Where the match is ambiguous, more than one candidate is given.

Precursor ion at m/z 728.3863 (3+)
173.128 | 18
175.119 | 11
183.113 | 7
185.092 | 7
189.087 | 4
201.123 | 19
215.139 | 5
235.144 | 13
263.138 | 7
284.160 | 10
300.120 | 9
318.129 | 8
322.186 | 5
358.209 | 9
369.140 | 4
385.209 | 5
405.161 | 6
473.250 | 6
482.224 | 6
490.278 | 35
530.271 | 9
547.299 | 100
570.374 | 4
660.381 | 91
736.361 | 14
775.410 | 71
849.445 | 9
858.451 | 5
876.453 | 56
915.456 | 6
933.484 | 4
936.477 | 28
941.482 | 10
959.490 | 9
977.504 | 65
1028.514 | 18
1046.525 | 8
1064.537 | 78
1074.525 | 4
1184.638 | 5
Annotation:
570.374 y5
1184.638 y11
ID: VDQNQSLTLNESGQVAVRPK
Posterior probability: 60%
Measured neutral mass: 2182.137 Da

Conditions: The sample was obtained from Schistosoma mansoni. Sample details: material: male head; time: adult, 45 days after mouse infection; sex: male. Proteins were digested with trypsin.